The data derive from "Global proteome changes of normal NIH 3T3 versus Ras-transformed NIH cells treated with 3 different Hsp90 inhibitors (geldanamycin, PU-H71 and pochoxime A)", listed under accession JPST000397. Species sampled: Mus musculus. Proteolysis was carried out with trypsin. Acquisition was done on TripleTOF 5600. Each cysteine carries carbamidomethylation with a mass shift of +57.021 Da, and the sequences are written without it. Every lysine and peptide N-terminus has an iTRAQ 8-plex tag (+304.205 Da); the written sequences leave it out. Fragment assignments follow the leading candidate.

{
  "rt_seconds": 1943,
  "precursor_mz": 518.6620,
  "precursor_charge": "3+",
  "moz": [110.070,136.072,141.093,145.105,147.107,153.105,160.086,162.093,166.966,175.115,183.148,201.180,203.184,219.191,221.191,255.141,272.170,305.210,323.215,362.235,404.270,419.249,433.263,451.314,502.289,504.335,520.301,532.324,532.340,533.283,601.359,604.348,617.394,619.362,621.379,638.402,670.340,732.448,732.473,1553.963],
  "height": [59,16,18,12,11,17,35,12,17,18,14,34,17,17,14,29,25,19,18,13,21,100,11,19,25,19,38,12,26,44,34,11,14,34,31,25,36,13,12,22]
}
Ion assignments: 175.115 -> y1 +R | 272.170 -> y2 +P | 638.402 -> y5 +PLR | 362.235 -> b1 +G | 433.263 -> b2 +A | 520.301 -> b3 +S | 619.362 -> b4 +V | 732.448 -> b5 +L | 255.141 -> y2-NH3 | 621.379 -> y5-NH3 | 502.289 -> b3-H2O | 601.359 -> b4-H2O | 1553.963 -> p | 305.210 -> intact tag
Interpretation: GASVLALPLRPR
Estimated probability: 99%
PTMs: only the fixed ones; Precursor error: -5.0 ppm; Intensity explained: 35%; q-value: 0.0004; Species: Mus musculus; Precursor neutral mass: 1552.964 Da